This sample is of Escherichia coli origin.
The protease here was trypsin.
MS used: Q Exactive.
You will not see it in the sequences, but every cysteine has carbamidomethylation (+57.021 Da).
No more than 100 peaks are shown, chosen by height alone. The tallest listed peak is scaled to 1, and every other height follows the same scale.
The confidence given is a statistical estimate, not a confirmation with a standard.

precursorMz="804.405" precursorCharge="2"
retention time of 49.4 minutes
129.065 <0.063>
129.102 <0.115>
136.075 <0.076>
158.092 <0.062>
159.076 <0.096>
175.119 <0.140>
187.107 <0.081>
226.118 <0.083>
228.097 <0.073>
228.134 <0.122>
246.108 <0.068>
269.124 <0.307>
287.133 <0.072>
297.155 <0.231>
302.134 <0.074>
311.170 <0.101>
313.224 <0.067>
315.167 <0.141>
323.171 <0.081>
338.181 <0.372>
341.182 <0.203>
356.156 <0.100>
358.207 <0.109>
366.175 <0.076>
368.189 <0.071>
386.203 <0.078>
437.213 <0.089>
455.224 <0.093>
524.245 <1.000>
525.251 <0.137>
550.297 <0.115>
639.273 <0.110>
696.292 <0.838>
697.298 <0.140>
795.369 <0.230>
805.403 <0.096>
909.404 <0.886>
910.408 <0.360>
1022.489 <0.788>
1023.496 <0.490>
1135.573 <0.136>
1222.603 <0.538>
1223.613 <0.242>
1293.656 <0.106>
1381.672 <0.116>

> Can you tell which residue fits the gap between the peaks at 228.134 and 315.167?
The gap is 87.033, which matches serine (S), residue mass 87.032.

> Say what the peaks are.
175.119 (y1), 338.181 (y2), 524.245 (y4), 639.273 (y5), 696.292 (y6), 795.369 (y7), 909.404 (y8), 1022.489 (y9), 1135.573 (y10), 1222.603 (y11), 129.065 (b2), 228.134 (b3), 315.167 (b4), 386.203 (b5), 158.092 (y1-NH3), 297.155 (b4-H2O), 368.189 (b5-H2O), 455.224 (b6-H2O), 358.207 (a5), 159.076 (int SA), 187.107 (int VS), 228.097 (int SAS-H2O), 246.108 (int SAS), 136.075 (Imm-Y), 525.251 (y4 13C), 697.298 (y6 13C), 910.408 (y8 13C), 1023.496 (y9 13C), 1223.613 (y11 13C)

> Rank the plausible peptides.
  AGVSASIINVGN(deam)GEYR (confidence 0.99)

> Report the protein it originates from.
Flagellar hook-associated protein 2 (fliD, P24216), residues 162 to 177.

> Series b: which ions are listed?
b2, b3, b4 and b5.

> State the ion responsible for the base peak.
m/z 524.245 is assigned as y4, that is, the last 4 residues (GEYR), charge 1+.